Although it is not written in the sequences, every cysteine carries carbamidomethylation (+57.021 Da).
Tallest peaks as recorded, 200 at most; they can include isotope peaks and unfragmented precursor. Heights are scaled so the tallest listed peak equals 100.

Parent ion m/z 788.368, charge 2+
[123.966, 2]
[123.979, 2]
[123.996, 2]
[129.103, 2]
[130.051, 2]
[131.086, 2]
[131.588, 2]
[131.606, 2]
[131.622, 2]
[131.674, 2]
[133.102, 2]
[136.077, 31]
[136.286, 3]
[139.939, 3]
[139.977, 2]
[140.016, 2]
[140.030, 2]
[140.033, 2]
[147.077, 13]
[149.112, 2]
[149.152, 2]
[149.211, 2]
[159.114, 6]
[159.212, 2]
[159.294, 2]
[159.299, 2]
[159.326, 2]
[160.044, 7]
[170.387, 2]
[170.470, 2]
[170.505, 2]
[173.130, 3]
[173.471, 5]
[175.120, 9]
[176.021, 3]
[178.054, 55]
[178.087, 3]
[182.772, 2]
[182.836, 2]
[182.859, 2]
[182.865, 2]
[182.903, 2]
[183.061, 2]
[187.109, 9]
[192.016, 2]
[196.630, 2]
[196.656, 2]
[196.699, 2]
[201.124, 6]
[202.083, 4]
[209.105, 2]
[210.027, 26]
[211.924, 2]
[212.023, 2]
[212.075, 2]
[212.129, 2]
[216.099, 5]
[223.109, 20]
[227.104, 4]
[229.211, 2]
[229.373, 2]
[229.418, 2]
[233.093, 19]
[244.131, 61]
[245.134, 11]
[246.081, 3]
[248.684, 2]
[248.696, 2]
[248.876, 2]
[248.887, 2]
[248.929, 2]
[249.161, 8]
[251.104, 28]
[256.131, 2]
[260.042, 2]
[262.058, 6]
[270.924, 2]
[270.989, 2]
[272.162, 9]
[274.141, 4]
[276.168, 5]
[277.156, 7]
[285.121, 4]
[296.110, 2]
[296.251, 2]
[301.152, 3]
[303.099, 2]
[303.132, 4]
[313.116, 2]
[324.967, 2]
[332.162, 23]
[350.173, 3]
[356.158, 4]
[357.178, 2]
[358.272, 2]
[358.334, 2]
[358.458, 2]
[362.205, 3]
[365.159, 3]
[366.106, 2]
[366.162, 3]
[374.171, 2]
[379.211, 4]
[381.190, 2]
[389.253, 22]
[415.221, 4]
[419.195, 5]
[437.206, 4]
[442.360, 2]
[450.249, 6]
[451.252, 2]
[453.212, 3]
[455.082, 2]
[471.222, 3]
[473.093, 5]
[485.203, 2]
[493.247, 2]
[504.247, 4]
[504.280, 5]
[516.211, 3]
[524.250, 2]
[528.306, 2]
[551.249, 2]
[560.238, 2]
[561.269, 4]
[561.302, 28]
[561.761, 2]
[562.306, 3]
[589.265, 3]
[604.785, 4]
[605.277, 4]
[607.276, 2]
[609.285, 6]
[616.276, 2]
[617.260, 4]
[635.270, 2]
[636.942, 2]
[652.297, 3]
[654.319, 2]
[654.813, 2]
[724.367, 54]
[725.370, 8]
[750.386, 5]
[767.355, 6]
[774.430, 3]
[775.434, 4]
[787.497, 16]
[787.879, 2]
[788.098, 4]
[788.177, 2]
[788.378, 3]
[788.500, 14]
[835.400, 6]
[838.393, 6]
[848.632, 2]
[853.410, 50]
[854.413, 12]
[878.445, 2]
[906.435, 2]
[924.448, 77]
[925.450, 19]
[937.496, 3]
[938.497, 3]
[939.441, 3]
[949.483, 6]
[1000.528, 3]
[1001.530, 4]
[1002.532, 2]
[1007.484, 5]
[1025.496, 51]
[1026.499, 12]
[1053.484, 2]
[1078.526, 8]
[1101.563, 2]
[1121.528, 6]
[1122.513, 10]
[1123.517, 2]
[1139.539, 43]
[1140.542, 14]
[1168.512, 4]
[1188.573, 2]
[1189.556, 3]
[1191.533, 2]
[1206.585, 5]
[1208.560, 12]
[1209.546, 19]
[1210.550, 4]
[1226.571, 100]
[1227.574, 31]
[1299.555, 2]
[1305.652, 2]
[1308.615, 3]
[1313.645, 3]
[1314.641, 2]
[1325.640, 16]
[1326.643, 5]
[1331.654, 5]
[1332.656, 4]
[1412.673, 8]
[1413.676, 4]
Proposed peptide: YSVSNTAEYGDLTR
How sure: very high, 99%
Runners-up: none close
Modifications: none | Formula: C67H102N18O26 | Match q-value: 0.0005 | From protein: Ketol-acid reductoisomerase (NADP(+)) (ilvC, Q1PW68) | Location: 249-262 | Species: Kuenenia stuttgartiensis | Neutral mass: 1574.721 Da | Order not shown by the fragments: none
Ions assigned: 136.077 -> immonium Y; 159.114 -> internal-SV-CO; 175.120 -> y1+; 187.109 -> internal-SV; 202.083 -> internal-SN; 216.099 -> internal-NT; 223.109 -> a2+; 233.093 -> b2-H2O+; 251.104 -> b2+; 256.131 -> internal-SVS-H2O; 274.141 -> internal-SVS; 276.168 -> y2+; 285.121 -> internal-SNT-H2O; 301.152 -> internal-VSN; 303.132 -> internal-SNT; 332.162 -> b3-H2O+; 350.173 -> b3+; 374.171 -> internal-SNTA; 389.253 -> y3+; 419.195 -> b4-H2O+; 437.206 -> b4+; 504.247 -> y9-H2O++; 504.280 -> y4+; 551.249 -> b5+; 561.269 -> y10-H2O++; 561.302 -> y5+; 561.761 -> y10-NH3++; 562.306 -> y5+ isotope; 604.785 -> y11-H2O++; 605.277 -> y11-NH3++; 635.270 -> b6-NH3+; 652.297 -> b6+; 654.319 -> y12-H2O++; 724.367 -> y6+; 725.370 -> y6+ isotope; 835.400 -> y7-H2O+; 853.410 -> y7+; 854.413 -> y7+ isotope; 906.435 -> y8-H2O+; 924.448 -> y8+; 925.450 -> y8+ isotope; 1007.484 -> y9-H2O+; 1025.496 -> y9+; 1026.499 -> y9+ isotope; 1121.528 -> y10-H2O+; 1122.513 -> y10-NH3+; 1123.517 -> y10-NH3+ isotope; 1139.539 -> y10+; 1140.542 -> y10+ isotope; 1208.560 -> y11-H2O+; 1209.546 -> y11-NH3+; 1210.550 -> y11-NH3+ isotope; 1226.571 -> y11+; 1227.574 -> y11+ isotope; 1308.615 -> y12-NH3+; 1325.640 -> y12+; 1326.643 -> y12+ isotope; 1412.673 -> y13+; 1413.676 -> y13+ isotope

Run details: The sample was taken from Candidatus Kuenenia stuttgartensis. Cell extract of the anammox bacterium Kuenenia stuttgartiensis strain CSTR1 was separated by size exclusion chromatography into 0.5 mL fractions. Each fraction and the crude extract were analysed by shotgun proteomics to map protein elution profiles. Recorded for this sample: run type: fraction series; strain: CSTR1; material: cell extract; extract: size exclusion fraction F17 (0.5 mL); fraction: F17. Peptides were generated by digestion with trypsin. Acquisition: HCD on Orbitrap Fusion.